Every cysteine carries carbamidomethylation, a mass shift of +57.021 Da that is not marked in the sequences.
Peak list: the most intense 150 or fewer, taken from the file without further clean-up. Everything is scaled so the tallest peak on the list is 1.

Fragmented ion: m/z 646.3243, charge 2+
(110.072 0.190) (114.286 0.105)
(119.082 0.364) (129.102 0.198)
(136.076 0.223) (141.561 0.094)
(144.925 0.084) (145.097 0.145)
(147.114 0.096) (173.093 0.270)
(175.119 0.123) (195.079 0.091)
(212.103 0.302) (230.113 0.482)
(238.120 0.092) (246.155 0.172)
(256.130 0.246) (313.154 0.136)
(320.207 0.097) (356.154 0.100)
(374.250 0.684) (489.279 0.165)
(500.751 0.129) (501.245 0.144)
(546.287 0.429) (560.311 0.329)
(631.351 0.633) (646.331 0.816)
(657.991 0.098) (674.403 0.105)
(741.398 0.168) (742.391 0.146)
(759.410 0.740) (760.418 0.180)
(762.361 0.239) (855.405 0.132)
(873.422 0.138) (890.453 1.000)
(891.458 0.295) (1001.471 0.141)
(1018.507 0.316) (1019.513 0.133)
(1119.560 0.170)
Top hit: ATTQMQAADARK (confident)
Modified residues: none; Chemical formula: C51H90N18O19S; Precursor mass error: -0.8 ppm; Explained intensity: 66%; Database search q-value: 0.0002; Protein's organism: Homo sapiens; Precursor neutral mass: 1290.634 Da; Termini: one end was not made by the enzyme; Residues whose order the peaks leave open: A1-T2, A10-R11
Labelled peaks: 890.453 -> y(8)+, 759.410 -> y(7)+, 374.250 -> y(3)+, 631.351 -> y(6)+, 230.113 -> internal TQ, 560.311 -> y(5)+, 1018.507 -> y(9)+, 212.103 -> internal TQ-H2O, 891.458 -> y(8)+ 13C, 173.093 -> b(2)+, 256.130 -> b(3)-H2O+, 129.102 -> y(1)-H2O+, 760.418 -> y(7)+ 13C, 1119.560 -> y(10)+, 741.398 -> y(7)-H2O+, 489.279 -> y(4)+, 742.391 -> y(7)-NH3+, 145.097 -> a(2)+, 501.245 -> y(9)-NH3++, 1001.471 -> y(9)-NH3+, 873.422 -> y(8)-NH3+, 1019.513 -> y(9)+ 13C, 500.751 -> y(9)-H2O++, 147.114 -> y(1)+

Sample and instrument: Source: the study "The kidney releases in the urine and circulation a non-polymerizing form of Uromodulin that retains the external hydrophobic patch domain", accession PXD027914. The sample analysed here came from Homo sapiens. Recorded for this sample: material: urine; method: Orbitrap Exploris 480, FAIMS 3 compensation voltages, 180 min gradient. Digest: trypsin. Precursors were fragmented using HCD.